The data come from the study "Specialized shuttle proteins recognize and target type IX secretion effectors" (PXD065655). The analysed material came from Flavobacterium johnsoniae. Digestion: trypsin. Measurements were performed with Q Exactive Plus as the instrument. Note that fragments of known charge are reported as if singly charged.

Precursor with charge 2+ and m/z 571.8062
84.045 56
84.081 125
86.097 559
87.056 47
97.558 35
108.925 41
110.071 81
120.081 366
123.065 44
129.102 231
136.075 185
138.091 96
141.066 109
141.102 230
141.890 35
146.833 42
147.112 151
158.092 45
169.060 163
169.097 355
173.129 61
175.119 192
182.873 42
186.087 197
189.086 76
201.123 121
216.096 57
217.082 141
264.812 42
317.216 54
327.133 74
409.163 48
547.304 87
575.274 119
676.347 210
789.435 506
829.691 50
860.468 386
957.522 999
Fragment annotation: 147.112 -> y1 +K, 317.216 -> y3 +GL, 547.304 -> y5 +TE, 676.347 -> y6 +E, 789.435 -> y7 +L, 860.468 -> y8 +A, 957.522 -> y9 +P, 186.087 -> b2 +AN, 129.102 -> y1-18, 169.060 -> b2-17, 158.092 -> a2, 141.102 -> int PA-28, 169.097 -> int PA, 84.045 -> imm E-18, 84.081 -> imm K-17, 86.097 -> imm L/I, 87.056 -> imm N
Best hit: ANPALETEGLK
Posterior probability: 99%
Next best: none found
Modified residues: none
Chemical formula: C49H83N13O18
Intensity explained: 68%
Cleavages seen: 7 of 10
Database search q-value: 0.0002
Taxon: Flavobacterium johnsoniae
Order not shown by the fragments: A1-N2, T7-E8, G9-L10